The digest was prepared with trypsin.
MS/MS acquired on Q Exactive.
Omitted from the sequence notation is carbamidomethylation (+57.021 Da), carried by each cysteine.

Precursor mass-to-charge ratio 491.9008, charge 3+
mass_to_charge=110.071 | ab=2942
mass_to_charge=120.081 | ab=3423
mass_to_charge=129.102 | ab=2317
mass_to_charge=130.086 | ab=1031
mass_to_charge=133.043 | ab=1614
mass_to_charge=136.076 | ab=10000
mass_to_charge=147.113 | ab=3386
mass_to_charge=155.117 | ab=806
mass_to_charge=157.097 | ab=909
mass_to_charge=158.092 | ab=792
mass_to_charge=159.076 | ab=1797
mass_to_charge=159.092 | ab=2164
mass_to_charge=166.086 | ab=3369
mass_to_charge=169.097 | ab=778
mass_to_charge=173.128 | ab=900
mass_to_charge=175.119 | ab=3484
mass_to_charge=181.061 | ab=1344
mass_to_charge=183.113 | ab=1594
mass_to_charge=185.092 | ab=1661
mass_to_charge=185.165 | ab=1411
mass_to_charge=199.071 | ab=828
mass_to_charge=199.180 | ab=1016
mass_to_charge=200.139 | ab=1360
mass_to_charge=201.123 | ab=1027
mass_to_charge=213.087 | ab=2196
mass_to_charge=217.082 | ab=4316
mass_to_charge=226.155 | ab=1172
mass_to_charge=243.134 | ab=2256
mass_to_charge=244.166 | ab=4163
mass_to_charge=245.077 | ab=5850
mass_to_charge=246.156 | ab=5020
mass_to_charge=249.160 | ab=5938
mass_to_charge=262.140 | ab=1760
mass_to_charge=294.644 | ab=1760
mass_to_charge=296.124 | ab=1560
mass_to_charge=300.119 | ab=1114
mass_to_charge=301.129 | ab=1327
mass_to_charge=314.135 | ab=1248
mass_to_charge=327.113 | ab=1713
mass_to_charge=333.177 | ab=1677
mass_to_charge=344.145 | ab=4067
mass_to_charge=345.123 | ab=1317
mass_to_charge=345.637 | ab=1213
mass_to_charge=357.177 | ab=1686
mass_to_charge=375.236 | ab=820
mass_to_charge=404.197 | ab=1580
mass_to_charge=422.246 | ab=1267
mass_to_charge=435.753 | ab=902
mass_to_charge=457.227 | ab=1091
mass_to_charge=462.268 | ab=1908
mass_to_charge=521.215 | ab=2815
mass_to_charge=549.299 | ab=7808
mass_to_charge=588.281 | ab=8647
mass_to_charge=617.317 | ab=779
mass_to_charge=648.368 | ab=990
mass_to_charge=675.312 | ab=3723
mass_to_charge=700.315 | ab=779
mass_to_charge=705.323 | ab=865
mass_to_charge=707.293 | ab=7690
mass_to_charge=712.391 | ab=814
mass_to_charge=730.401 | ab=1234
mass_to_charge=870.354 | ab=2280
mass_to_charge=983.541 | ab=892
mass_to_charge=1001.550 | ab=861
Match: DEVLENVSPSCPK 0.99
PTMs: only the fixed ones; Molecular formula: C61H100N16O24S; Calculated mass: 1472.6817 Da; Error: -0.8 ppm; Backbone bonds with an ion: 9 of 12; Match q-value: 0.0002; Order not fixed by the main ion series: D1-E2, E5-N6, P9-S10
Peak identities:
y5: 588.281
b2: 245.077
a2: 217.082
y2: 244.166
b3: 344.145
y6: 675.312
y1: 147.113
y1-H2O: 129.102
y5 2+: 294.644
internal PSC-H2O: 327.113
internal LEN: 357.177
immonium C(cam): 133.043
y3: 404.197
internal PSC: 345.123
y2-H2O: 226.155
b4: 457.227
y1-NH3: 130.086
b6: 700.315